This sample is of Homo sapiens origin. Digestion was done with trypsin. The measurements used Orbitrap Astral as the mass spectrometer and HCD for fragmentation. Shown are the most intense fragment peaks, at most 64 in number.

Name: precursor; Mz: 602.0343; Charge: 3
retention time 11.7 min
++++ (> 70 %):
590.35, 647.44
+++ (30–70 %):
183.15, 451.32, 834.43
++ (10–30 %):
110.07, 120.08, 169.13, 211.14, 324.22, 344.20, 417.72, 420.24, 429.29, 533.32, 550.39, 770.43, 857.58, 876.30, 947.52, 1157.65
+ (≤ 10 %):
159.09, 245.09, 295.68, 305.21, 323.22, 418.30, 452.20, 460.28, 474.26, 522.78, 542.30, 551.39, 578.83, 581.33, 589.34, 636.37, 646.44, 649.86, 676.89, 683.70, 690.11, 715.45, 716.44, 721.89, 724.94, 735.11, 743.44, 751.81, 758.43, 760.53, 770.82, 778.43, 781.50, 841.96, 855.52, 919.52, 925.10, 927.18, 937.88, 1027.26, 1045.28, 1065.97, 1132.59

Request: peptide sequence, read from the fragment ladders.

The 3+ precursor ion, m/z 602.0343, has neutral mass 1803.081 Da.

y series, reading in from the C-terminus, initial value water plus a proton (19.018):
y1 451.32: +432.30 = K(+304.21)
y2 550.39: +99.07 = V
y3 647.44: +97.05 = P
y4 760.53: +113.09 = L/I
y5 857.58: +97.05 = P
What remains between the final y ion and the whole peptide (MH+)? 946.51 = an open gap

b-ion ladder, read starting at the N-terminus, from a single proton (1.007):
b1 420.24: +419.23 = D with the terminal +304.21
b2 533.32: +113.08 = L/I
b3 590.35: +57.03 = G
b5 834.43: +244.08 = perhaps D + E, or M(+15.99) + P (order unknown)
b6 947.52: +113.09 = L/I
b8 1157.65: +210.13 = perhaps L/I + P (order unknown)
Step from the final b ion to the whole peptide (MH+ - H2O): 628.43 = an open gap

So far the sequence reads (+304.21)-DLG[gap 244.08]LPLPVK(+304.21), with masses in place of the unread parts. Leu and Ile weigh the same, so both are written L.

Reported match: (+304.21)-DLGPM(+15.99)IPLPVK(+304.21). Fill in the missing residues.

Gap 244.08 -> PM(+15.99) (244.088)
Whole peptide: calculated 1803.083 Da, measured 1803.081.

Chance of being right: 99%
Peak annotations:
- 183.15: int IP-CO
- 211.14: int IP
- 245.09: int PM(+15.99)
- 305.21: tag ion
- 324.22: y3++
- 420.24: b1+
- 429.29: y5++
- 451.32: y1+
- 533.32: b2+
- 550.39: y2+
- 590.35: b3+
- 647.44: y3+
- 760.53: y4+
- 770.43: b5-CH4SO+
- 834.43: b5+
- 857.58: y5+
- 919.52: a6+
- 947.52: b6+
- 1157.65: b8+